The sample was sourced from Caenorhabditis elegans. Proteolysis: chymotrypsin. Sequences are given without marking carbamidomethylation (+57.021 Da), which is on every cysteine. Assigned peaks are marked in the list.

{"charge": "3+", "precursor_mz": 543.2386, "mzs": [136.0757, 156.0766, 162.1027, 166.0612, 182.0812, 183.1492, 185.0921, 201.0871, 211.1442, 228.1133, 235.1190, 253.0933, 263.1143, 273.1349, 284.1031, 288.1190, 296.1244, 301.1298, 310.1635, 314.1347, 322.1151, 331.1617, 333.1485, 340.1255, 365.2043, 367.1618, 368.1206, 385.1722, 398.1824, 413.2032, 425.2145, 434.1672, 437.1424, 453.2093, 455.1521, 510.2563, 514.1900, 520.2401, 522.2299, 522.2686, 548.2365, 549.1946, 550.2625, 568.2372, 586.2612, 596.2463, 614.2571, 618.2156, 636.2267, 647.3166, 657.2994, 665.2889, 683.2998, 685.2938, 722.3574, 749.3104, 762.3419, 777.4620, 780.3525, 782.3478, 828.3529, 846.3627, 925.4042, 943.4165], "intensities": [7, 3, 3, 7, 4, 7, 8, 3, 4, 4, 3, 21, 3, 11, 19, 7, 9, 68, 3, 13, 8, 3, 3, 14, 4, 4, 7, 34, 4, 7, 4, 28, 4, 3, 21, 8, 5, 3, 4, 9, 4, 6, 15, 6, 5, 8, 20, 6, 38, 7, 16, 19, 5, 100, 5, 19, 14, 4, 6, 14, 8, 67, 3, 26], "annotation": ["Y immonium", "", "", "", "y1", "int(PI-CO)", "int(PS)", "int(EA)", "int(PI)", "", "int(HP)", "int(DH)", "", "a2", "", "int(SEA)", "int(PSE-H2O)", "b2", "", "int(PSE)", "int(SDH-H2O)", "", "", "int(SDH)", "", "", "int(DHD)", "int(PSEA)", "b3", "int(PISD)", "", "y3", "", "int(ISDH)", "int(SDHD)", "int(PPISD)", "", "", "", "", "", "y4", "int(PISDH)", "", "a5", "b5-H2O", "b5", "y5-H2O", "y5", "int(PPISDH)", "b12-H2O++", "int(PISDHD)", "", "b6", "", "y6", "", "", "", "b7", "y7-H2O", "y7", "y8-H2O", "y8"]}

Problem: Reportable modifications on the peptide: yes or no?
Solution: No modification to report.

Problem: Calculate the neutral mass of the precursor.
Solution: 1626.694 Da, found by subtracting 1.00728 from the m/z and multiplying the difference by 3.

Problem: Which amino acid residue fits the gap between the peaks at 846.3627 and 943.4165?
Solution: The two peaks differ by 97.0538; this matches proline (P), residue mass 97.0528.

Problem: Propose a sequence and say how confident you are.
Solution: YHPSEAPPISDHDY
Confidence: 99%

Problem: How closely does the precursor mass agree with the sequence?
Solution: From the calculated m/z, 543.2390, an error of -0.7 ppm follows.

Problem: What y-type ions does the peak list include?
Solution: y1, y3, y4, y5, y6, y7 and y8.

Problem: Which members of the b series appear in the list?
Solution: b2, b3, b5, b6 and b7.

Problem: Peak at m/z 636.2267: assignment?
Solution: That's y5 at m/z 636.2267, in other words the last 5 residues (SDHDY), charge 1+.